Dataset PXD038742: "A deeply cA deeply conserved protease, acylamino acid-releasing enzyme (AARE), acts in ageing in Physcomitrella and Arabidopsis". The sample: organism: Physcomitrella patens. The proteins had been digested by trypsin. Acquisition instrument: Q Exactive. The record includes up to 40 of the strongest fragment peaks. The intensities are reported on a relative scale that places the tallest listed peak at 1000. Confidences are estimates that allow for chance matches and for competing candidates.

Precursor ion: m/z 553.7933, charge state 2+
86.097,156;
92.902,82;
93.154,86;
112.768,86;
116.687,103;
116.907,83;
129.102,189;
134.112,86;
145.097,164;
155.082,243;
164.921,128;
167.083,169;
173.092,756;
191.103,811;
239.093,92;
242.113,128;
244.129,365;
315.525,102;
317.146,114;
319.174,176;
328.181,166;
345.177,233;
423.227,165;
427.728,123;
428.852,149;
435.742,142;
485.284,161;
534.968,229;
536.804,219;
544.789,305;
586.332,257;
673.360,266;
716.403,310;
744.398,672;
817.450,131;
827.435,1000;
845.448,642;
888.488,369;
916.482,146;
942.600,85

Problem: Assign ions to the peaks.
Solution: 191.10 is y2 | 485.28 is b5 | 586.33 is b6 | 673.36 is b7 | 744.40 is b8 | 845.45 is b9 | 423.23 is b9++ | 916.48 is b10 | 173.09 is y2-H2O | 244.13 is y3-H2O | 345.18 is y4-H2O | 328.18 is b7-H2O++ | 827.44 is b9-H2O | 716.40 is a8 | 817.45 is a9 | 888.49 is a10 | 544.79 is precursor-H2O++ | 317.15 is internal-SGAT | 86.10 is imm. L/I

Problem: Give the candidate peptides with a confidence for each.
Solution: LRSGATSATATA
How sure: confident, 99%
Next best: none

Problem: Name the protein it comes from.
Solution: Uncharacterized protein (PHYPA_014647, A0A2K1JTM7, Physcomitrium patens), residues 208 to 219.